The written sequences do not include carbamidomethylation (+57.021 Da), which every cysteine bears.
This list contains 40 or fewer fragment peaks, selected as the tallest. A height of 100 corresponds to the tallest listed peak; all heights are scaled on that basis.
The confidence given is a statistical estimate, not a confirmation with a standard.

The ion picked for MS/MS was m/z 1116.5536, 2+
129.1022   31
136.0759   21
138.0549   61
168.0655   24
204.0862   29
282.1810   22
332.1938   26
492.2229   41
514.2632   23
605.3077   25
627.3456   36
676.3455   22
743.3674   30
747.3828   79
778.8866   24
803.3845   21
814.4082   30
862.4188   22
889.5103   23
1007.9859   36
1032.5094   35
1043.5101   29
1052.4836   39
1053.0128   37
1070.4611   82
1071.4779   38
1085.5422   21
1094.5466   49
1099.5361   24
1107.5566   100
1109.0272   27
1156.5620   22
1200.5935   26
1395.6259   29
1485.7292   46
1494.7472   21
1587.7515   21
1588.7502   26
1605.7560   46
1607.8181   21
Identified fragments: y(3)+ 332.19, y(4)+ 492.22, y(5)+ 605.31, y(6)+ 676.35, y(7)+ 747.38, y(10)+ 1032.51, y(13)+ 1395.63, y(15)+ 1605.76, y(15)++ 803.38, b(5)+ 514.26, b(6)+ 627.35, b(11)+ 1200.59, b(14)+ 1485.73, y(1)-H2O+ 129.10, y(15)-H2O+ 1587.75, precursor-H2O++ 1107.56, y(15)-H2O+ isotope 1588.75
Putative IDs:
#1 AVTQNLPLPLDGIDAALCNAK and a calcium ion in place of two protons (+37.947 Da), position not fixed by the fragments [0.90]
Observed mass: 2231.093 Da

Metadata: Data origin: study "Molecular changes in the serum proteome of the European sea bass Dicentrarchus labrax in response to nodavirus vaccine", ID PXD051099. The biological material was derived from Dicentrarchus labrax. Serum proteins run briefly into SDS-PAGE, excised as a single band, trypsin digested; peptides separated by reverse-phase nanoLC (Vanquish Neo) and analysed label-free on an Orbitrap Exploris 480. Cleavage enzyme: trypsin. Instrument = Orbitrap Exploris 480.